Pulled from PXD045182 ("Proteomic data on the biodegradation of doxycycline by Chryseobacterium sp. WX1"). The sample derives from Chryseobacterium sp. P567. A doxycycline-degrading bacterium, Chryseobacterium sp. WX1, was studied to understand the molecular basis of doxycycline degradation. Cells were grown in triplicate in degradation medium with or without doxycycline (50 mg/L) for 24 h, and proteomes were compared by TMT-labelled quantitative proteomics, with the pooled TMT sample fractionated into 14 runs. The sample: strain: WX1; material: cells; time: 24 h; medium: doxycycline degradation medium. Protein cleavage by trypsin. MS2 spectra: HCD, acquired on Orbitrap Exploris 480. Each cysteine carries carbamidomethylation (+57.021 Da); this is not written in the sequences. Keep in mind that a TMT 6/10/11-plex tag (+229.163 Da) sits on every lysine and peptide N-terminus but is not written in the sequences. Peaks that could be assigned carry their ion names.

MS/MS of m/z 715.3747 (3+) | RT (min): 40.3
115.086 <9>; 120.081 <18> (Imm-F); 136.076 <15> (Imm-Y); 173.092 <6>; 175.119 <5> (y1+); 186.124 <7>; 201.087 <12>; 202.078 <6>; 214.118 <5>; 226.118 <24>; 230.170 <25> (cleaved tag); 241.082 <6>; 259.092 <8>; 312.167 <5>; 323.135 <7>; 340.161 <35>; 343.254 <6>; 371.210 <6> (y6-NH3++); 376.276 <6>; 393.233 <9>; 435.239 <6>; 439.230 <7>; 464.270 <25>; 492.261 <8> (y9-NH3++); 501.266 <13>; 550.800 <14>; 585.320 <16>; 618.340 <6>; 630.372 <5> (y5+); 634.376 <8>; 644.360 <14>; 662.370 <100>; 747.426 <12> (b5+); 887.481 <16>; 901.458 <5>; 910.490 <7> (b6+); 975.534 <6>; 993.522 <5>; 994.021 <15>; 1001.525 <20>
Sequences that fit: {"M[+15.9949]LSIGYFSGANQAVVWR": "70%", "none of these": "30%"}